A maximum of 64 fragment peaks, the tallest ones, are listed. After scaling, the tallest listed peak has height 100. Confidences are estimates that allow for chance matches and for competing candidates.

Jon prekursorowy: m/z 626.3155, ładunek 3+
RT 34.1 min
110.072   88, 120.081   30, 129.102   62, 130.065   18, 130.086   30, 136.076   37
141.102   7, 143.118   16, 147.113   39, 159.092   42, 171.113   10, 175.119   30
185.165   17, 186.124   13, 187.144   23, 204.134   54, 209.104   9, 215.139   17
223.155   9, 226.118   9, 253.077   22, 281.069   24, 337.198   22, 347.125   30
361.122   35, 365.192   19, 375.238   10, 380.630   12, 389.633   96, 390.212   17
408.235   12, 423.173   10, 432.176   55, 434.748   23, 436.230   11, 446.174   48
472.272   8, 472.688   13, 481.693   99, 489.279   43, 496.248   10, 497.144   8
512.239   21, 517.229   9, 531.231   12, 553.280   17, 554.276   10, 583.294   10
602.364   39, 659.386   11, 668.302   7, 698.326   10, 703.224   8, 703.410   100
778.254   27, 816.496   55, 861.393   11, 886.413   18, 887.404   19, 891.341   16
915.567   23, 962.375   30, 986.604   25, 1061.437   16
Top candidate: C[+39.9949]HTDSHGIAVITINTVR
Confidence: moderate, 75%
Next best: -
Neutral mass: 1875.925 Da
Peak annotations: {"y6": 703.410, "b9^2+": 481.693, "b7^2+": 389.633, "immonium H": 110.072, "y7": 816.496, "b8^2+": 446.174, "y4": 489.279, "y5": 602.364, "b6^2+": 361.122, "y1": 175.119, "b9": 962.375, "b7": 778.254, "y9": 986.604, "b2": 281.069, "y8": 915.567, "internal IT-CO": 187.144, "a2": 253.077, "internal IT": 215.139, "internal GI-CO": 143.118, "b8": 891.341, "b10": 1061.437, "b9-H2O^2+": 472.688, "b10^2+": 531.231, "b7-H2O^2+": 380.630, "y3": 375.238, "internal GI": 171.113, "b6-H2O": 703.224, "b4": 497.144}

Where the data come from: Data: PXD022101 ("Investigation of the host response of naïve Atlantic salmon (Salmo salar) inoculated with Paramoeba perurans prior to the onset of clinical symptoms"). The sample was sourced from Salmo salar. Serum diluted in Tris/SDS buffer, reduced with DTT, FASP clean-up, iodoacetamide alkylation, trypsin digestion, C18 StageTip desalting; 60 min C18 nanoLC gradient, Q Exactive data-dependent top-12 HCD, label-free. The sample: material: blood serum. Protein cleavage by trypsin. Spectra were recorded on Q Exactive using HCD fragmentation.